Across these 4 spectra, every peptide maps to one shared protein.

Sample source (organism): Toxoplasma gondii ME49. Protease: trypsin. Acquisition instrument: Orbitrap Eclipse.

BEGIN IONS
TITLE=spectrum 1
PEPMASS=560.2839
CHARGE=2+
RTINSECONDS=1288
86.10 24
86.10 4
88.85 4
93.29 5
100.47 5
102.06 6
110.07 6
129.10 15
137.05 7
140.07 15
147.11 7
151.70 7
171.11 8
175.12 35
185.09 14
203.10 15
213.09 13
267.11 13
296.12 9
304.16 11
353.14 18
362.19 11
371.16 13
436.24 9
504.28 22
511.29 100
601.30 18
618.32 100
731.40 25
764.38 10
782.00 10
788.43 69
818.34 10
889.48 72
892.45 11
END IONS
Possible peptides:
1) ETTGLNTVER (confidence 99%)
Ions assigned:
86.10  imm. L/I
102.06  a1
171.11  GL internal
175.12  y1
203.10  a2
213.09  b2-H2O
304.16  y2
371.16  b4-H2O
436.24  y8-H2O++
504.28  y4
601.30  y5-NH3
618.32  y5
731.40  y6
788.43  y7
889.48  y8

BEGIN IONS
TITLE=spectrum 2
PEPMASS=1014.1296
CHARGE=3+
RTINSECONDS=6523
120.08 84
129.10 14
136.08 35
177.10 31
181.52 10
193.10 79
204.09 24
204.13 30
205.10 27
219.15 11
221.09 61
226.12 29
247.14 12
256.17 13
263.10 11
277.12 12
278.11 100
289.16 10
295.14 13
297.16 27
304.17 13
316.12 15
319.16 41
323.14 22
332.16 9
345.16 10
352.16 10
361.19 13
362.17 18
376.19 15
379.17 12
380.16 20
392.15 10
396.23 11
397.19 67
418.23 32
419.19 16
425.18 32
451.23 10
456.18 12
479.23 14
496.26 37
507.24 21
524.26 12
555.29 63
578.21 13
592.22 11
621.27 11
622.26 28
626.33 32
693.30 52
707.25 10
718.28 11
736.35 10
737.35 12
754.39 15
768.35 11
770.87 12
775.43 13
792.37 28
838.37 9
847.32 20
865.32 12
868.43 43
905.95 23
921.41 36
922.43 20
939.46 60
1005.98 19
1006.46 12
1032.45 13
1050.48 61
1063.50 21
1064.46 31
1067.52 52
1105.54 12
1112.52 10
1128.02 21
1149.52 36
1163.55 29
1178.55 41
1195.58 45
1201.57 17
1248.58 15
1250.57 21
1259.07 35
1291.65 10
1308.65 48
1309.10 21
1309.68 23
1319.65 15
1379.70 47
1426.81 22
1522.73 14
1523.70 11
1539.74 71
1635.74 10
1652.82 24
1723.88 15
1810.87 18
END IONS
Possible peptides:
1) GYGFVDFEDAESALC(cam)ALQQANQAHVDGK (confidence 99%)
Ions assigned:
120.08  imm. F
129.10  y1-H2O
136.08  imm. Y
177.10  GF-CO internal
193.10  a2
204.13  y2
205.10  GF internal
219.15  FV-CO internal
221.09  b2
247.14  FV internal
263.10  DF internal
277.12  FE internal
278.11  b3
304.17  GFV internal
316.12  EDA internal
319.16  y3
345.16  ALC(cam) internal
352.16  HVD internal
362.17  FVD internal
392.15  DFE internal
397.19  a4
418.23  y4
419.19  GFVD internal
425.18  b4
496.26  a5
524.26  b5
555.29  y5
621.27  b6-H2O
626.33  y6
737.35  y7-NH3
754.39  y7
868.43  y8
905.95  y17++
922.43  y9-NH3
939.46  y9
1005.98  y19++
1063.50  y20++
1067.52  y10
1128.02  y21++
1178.55  y11-NH3
1195.58  y11
1201.57  y22++
1259.07  y23++
1308.65  y12
1379.70  y13
1539.74  y14
1652.82  y15
1810.87  y17

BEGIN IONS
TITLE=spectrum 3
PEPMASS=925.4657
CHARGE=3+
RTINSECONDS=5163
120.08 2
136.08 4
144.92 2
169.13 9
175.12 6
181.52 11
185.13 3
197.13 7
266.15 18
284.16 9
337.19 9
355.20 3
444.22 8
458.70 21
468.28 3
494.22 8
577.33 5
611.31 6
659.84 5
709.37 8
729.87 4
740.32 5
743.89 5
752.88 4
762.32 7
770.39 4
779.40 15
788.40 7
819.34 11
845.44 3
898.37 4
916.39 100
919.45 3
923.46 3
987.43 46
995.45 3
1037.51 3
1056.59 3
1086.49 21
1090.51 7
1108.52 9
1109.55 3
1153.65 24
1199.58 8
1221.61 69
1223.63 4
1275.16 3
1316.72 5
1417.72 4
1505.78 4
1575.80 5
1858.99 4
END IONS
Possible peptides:
1) ALDSSEHPASLLPVSALVAPGGTC(cam)PGDR (confidence 99%)
Ions assigned:
169.13  PV-CO internal
175.12  y1
185.13  b2
197.13  PV internal
266.15  PVS-H2O internal
284.16  PVS internal
355.20  PVSA internal
444.22  y4
458.70  y9++
468.28  PVSAL internal
494.22  y10++
611.31  b12++
659.84  b13++
709.37  b14++
740.32  b7
743.89  b15-H2O++
752.88  b15++
762.32  y7
779.40  b16-H2O++
788.40  b16++
819.34  y8
898.37  y9-H2O
916.39  y9
919.45  p-H2O+++
987.43  y10
995.45  b10
1086.49  y11
1090.51  b11-H2O
1108.52  b11
1199.58  y12
1221.61  b12
1417.72  b14
1575.80  b16
1858.99  b19

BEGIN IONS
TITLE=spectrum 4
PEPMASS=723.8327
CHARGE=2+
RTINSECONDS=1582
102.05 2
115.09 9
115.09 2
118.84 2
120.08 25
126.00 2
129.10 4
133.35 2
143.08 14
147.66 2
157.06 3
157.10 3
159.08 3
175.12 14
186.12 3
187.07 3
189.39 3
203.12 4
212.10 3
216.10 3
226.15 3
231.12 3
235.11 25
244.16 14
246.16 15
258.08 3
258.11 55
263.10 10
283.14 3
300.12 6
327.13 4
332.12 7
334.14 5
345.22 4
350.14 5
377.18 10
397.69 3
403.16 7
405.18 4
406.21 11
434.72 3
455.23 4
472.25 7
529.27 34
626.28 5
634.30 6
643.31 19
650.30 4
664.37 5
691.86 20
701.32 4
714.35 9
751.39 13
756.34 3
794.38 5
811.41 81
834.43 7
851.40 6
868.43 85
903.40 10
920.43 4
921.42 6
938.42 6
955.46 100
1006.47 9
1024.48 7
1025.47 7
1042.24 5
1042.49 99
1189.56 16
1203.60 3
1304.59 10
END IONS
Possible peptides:
1) AADFSSGPANGPEAR (confidence 99%)
Ions assigned:
102.05  imm. E
115.09  a2
120.08  imm. F
143.08  b2
159.08  AD-CO internal
175.12  y1
187.07  AD internal
235.11  FS internal
246.16  y2
258.11  b3
263.10  DF internal
283.14  PAN internal
332.12  DFS-H2O internal
334.14  ADF internal
350.14  DFS internal
377.18  a4
397.69  y8-NH3++
405.18  b4
406.21  y8++
434.72  y9++
455.23  y4-NH3
472.25  y4
529.27  y5
626.28  y6-NH3
643.31  y6
714.35  y7
794.38  y8-NH3
811.41  y8
851.40  y9-NH3
868.43  y9
938.42  y10-NH3
955.46  y10
1024.48  y11-H2O
1025.47  y11-NH3
1042.49  y11
1189.56  y12
1304.59  y13

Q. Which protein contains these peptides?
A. RNA recognition motif-containing protein (TGME49_320100, A0A125YP27).

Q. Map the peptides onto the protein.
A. ETTGLNTVER (226-235), GYGFVDFEDAESALCALQQANQAHVDGK (432-459), AADFSSGPANGPEAR (685-699), ALDSSEHPASLLPVSALVAPGGTCPGDR (901-928).

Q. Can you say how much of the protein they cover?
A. They cover 81 of 1216 residues (7%).